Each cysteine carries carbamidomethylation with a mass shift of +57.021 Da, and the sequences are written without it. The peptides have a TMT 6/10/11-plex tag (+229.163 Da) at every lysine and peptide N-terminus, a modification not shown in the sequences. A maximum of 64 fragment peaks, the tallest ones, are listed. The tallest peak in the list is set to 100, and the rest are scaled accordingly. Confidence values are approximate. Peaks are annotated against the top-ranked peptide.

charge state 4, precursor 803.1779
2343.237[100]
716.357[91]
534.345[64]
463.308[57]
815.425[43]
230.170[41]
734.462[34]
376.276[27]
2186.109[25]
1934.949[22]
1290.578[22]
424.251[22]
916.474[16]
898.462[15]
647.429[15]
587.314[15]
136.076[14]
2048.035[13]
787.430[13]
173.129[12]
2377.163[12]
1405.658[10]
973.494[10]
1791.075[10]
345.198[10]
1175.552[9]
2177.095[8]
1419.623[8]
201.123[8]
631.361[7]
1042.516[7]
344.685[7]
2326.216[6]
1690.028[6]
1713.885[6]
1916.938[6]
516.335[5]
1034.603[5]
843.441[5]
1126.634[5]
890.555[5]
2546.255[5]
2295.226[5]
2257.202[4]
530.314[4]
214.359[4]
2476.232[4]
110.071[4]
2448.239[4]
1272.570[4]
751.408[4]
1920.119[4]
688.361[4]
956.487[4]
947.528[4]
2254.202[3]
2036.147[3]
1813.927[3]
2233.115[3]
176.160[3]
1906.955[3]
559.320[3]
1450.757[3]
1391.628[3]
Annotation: 716.357 is b4 | 534.345 is y3 | 463.308 is y2 | 815.425 is b5 | 230.170 is intact tag | 734.462 is y5 | 376.276 is y1 | 1934.949 is b14 | 1290.578 is b10 | 424.251 is b2 | 916.474 is b6 | 898.462 is b6-H2O | 647.429 is y4 | 587.314 is b3 | 136.076 is Imm-Y | 2048.035 is b15 | 787.430 is a5 | 173.129 is int VT-CO | 2377.163 is b19 | 973.494 is b7 | 1791.075 is y14 | 1175.552 is b9 | 1419.623 is b11 | 201.123 is int VT | 1042.516 is b8-H2O | 1690.028 is y13 | 1916.938 is b14-H2O | 516.335 is y3-H2O | 1034.603 is y9 | 890.555 is y7 | 2546.255 is b21-NH3 | 2476.232 is b20 | 110.071 is Imm-H | 2448.239 is a20 | 1272.570 is b10-H2O | 1920.119 is y15 | 688.361 is a4 | 2233.115 is b17 | 1906.955 is a14 | 559.320 is a3 | 1391.628 is a11
Suggested sequence: GHYEVTGSDDETGKLQGSGVSLASK [0.99]
Modified residues: only the fixed ones; Formula: C129[13C]12H228N33[15N]3O48; Theoretical neutral mass: 3208.6820 Da; Precursor mass error: +0.1 ppm; Share of listed intensity explained: 74%; Taxon: Homo sapiens; Observed mass: 3208.682 Da; Order taken from the database: G1-H2, S8-D9, G13-K14

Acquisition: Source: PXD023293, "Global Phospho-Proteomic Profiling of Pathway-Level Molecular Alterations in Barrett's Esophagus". Species: Homo sapiens. Sample details: material: esophageal biopsy; multiplexed: Barrett's esophagus, paired adjacent normal and non-Barrett's control biopsies. Enzymatic digestion was performed using trypsin. Instrument of acquisition: Q Exactive HF-X. The peak lists were processed by MaxQuant, which moves fragments of known charge to their 1+ m/z.